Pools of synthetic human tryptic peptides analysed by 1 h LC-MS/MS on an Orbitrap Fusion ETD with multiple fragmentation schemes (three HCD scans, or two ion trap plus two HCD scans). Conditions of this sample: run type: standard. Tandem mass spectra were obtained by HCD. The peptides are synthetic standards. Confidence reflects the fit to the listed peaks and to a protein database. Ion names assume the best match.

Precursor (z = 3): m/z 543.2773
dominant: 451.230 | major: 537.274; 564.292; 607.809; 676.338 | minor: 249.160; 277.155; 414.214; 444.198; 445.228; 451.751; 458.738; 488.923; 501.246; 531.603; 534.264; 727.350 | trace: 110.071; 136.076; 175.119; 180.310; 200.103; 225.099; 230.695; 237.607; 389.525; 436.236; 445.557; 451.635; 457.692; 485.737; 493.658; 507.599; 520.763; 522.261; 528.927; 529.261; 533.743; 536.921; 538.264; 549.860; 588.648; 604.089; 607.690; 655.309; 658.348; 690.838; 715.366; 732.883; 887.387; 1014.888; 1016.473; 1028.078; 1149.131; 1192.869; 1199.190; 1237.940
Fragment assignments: 175.119 [y1 +R], 658.348 [y6], 564.292 [y10(2+)], 607.809 [y11(2+) +S], 676.338 [y12(2+) +H], 451.230 [y12(3+)], 732.883 [y13(2+) +L], 488.923 [y13(3+)], 277.155 [b2 +YL], 414.214 [b3 +H], 501.246 [b4 +S], 485.737 [b8(2+)], 534.264 [b9(2+) +P], 249.160 [a2], 537.274 [p-H2O(3+)], 225.099 [internal-HS], 110.071 [Imm-H], 136.076 [Imm-Y]
Top hit: YLHSPESRPVTGER
How sure: firm, 99%
Calculated monoisotopic mass: 1626.8114 Da; Matched intensity: 73%; Bonds covered: 7 of 13; Order not fixed by the main ion series: P5-R8, V10-E13